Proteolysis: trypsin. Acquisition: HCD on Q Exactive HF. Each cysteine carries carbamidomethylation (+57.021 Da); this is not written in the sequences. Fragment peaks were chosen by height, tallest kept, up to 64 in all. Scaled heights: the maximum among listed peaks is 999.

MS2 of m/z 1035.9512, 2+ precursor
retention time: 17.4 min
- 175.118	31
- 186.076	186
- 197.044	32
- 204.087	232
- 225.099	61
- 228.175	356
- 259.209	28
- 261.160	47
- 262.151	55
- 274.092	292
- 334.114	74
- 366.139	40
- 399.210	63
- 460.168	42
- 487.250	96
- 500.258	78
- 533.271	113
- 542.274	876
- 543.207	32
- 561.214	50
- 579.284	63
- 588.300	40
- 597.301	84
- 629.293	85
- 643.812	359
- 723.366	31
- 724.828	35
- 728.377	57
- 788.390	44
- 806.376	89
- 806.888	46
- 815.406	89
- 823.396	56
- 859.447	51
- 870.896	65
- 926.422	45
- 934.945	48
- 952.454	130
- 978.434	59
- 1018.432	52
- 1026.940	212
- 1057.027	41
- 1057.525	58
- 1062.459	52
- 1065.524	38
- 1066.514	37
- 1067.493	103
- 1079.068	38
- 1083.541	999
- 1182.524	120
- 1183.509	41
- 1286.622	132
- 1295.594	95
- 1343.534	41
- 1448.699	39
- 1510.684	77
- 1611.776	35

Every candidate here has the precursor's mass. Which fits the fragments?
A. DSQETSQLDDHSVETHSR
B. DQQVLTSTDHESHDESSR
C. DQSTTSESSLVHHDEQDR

A

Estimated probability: 0.99
Marked peaks:
ion	m/z
y1	175.12
y2	262.15
y3	399.21
y4	500.26
y5	629.29
y6	728.38
y7	815.41
y8	952.45
y9	1067.49
y10	1182.52
y11	1295.59
y13	1510.68
y14++	806.38
y15++	870.90
y17++	978.43
b4	460.17
b5	561.21
b12	1343.53
y16-NH3++	926.42
b5-H2O	543.21
p-H2O++	1026.94